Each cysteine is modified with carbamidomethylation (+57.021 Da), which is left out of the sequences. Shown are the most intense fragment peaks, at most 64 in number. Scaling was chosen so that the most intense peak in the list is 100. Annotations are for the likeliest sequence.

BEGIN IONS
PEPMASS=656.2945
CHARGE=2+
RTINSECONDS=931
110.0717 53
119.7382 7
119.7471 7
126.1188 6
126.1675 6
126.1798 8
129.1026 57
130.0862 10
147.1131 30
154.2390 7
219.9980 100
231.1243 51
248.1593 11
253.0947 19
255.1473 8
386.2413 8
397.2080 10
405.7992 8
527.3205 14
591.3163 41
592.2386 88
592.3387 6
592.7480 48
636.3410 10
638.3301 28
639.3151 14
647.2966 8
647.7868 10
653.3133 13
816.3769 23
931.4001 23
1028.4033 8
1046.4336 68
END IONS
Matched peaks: 147.1131 (y1 +K); 248.1593 (y2 +T); 653.3133 (y7); 816.3769 (y8 +Y); 931.4001 (y9 +D); 1046.4336 (y10 +D); 592.2386 (y11²⁺ +H); 129.1026 (y1-H2O); 130.0862 (y1-NH3); 1028.4033 (y10-H2O); 647.2966 (precursor-H2O²⁺); 647.7868 (precursor-NH3²⁺); 253.0947 (int HD); 110.0717 (Imm-H)
Peptide: KHDDYGSSSSTK
Conf.: confident
Monoisotopic mass: 1310.5739 Da; Precursor error: +0.4 ppm; Share of listed intensity explained: 52%; Cleavages seen: 7 of 11; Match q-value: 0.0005; Precursor neutral mass: 1310.574 Da; Stretches of unproven order: G6-S10

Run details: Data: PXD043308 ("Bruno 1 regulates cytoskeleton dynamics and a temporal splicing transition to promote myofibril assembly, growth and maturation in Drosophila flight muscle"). The origin of the sample is Drosophila melanogaster. Recorded for this sample: material: flight muscle. Digest: trypsin. Recorded with HCD fragmentation (instrument: Q Exactive HF).